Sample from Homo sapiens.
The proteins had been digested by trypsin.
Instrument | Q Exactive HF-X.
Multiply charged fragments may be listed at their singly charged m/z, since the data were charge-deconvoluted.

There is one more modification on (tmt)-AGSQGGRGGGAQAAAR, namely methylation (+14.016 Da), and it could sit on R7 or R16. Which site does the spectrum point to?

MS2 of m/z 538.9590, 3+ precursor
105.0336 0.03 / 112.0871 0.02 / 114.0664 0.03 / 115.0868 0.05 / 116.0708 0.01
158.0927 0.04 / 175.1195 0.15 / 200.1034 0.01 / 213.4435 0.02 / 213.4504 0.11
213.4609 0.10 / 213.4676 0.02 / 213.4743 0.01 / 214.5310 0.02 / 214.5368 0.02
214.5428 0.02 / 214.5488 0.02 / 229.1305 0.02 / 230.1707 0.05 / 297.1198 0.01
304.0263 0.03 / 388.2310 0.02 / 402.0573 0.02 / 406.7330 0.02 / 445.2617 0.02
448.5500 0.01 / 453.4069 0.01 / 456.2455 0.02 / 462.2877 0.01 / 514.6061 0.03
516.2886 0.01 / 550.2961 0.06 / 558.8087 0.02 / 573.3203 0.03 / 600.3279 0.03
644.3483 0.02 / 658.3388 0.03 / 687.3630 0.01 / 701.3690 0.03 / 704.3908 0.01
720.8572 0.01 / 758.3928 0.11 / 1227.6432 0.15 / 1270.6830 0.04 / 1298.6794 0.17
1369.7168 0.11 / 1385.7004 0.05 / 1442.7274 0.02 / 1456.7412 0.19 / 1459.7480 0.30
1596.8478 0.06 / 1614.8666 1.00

R7 bears the modification, and the peptide is (tmt)-AGSQGGR(me)GGGAQAAAR. ion(s): y1 at 175.1195, b12 at 1227.6432 and b13 at 1298.6794 | fits: R7 | does not fit: R16.

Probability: 0.90
Fragment assignments: 175.1195 y1 +R, 388.2310 y4 +AAA, 516.2886 y5 +Q, 644.3483 y7 +GA, 701.3690 y8 +G, 758.3928 y9 +G, 445.2617 b3 +(tmt)-AGS, 573.3203 b4 +Q, 687.3630 b6 +GG, 550.2961 b11^2, 1227.6432 b12 +Q, 1298.6794 b13 +A, 1369.7168 b14 +A, 158.0927 y1-17, 229.1305 y2-17, 456.2455 y10-17^2, 1270.6830 a13, 1614.8666 p, 112.0871 imm R-17, 230.1707 intact tag